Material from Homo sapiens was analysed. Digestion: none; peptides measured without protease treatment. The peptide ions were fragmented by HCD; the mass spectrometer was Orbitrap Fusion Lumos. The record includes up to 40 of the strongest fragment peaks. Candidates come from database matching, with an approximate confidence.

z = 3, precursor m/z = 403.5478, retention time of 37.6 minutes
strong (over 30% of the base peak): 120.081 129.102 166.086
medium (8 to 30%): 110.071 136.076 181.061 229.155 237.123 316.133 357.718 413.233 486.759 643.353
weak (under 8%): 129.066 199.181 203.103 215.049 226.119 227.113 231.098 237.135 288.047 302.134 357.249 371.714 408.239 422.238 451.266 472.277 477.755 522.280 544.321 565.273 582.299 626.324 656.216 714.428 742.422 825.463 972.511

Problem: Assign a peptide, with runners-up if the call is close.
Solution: KTREQVTEAF
Assignment confidence: 0.99

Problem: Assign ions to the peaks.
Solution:
m/z 120.081: imm. F
m/z 166.086: y(1)
m/z 203.103: int(TE-CO)
m/z 231.098: int(TE)
m/z 237.123: y(2)
m/z 302.134: int(TEA)
m/z 371.714: b(6)++
m/z 413.233: b(7)-H2O++
m/z 422.238: b(7)++
m/z 477.755: b(8)-H2O++
m/z 486.759: b(8)++
m/z 522.280: b(9)++
m/z 626.324: b(5)-NH3
m/z 643.353: b(5)
m/z 714.428: a(6)
m/z 742.422: b(6)
m/z 825.463: b(7)-H2O
m/z 972.511: b(8)

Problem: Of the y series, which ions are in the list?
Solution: y1 and y2.

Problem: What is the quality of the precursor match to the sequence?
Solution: Theoretical m/z 403.5472; mass error +1.5 ppm.

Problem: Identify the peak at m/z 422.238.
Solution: Assignment for m/z 422.238: b(7)++, i.e. the first 7 residues (KTREQVT), charge 2+.